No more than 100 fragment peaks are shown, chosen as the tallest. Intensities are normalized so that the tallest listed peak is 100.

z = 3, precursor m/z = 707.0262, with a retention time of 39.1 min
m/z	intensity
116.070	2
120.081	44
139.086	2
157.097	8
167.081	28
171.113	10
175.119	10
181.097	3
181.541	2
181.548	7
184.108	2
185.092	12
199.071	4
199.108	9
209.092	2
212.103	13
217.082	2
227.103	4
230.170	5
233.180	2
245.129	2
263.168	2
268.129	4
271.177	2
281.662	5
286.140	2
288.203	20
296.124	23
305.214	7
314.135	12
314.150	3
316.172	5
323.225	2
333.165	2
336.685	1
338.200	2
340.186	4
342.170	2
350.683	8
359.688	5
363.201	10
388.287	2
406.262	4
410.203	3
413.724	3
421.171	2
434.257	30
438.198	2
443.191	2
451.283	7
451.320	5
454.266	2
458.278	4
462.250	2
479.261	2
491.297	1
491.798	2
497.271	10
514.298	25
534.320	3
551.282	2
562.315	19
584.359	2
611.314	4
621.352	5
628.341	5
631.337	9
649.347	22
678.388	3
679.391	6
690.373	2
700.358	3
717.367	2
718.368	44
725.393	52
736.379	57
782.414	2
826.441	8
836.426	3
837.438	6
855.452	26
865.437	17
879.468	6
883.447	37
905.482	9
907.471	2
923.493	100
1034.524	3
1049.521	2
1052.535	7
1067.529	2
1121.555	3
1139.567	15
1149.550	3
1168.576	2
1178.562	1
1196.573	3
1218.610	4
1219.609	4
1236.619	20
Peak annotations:
175.119,y1 +R
288.203,y2 +L
514.298,y4 +PE
628.341,y5 +N
725.393,y6 +P
363.201,y6++
826.441,y7 +T
413.724,y7++
923.493,y8 +P
462.250,y8++
1052.535,y9 +E
1139.567,y10 +S
1236.619,y11 +P
434.257,b1 +[TMTpro]-E
562.315,b2 +Q
649.347,b3 +S
736.379,b4 +S
883.447,b5 +F
1067.529,b7 +PS
1196.573,b8 +E
271.177,y2-NH3
497.271,y4-NH3
611.314,y5-NH3
905.482,y8-H2O
1034.524,y9-H2O
1121.555,y10-H2O
1218.610,y11-H2O
631.337,b3-H2O
718.368,b4-H2O
865.437,b5-H2O
1049.521,b7-H2O
1178.562,b8-H2O
406.262,a1
534.320,a2
621.352,a3
855.452,a5
1168.576,a8
157.097,int. PS-CO
167.081,int. PS-H2O
171.113,int. PT-CO
181.097,int. PT-H2O
184.108,int. PN-CO
185.092,int. PS
199.071,int. SE-H2O
199.108,int. PT
209.092,int. EP-H2O
212.103,int. PN
217.082,int. SE
227.103,int. EP
245.129,int. FP
296.124,int. PSE-H2O
314.135,int. PSE
340.186,int. PEL
410.203,int. PTPN
438.198,int. PNPE
551.282,int. PNPEL
120.081,imm. F
305.214,intact tag
1219.609,y11-H2O 13C
Rank 1: [TMTpro]-EQSSFPSEPTPNPELR [confident, 99%]
Formula: C86[13C]7H144N22[15N]2O32 | Calculated monoisotopic mass: 2118.0554 Da | Bonds covered: 14 of 15 | Neutral mass: 2118.057 Da

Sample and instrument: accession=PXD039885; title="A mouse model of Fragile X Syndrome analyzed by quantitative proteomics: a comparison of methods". Species of origin: Mus musculus. Recorded for this sample: material: cerebellum; tmt mix: wild type and Fmr1 knockout. Protease used: trypsin. Recorded with HCD fragmentation (instrument: Orbitrap Eclipse).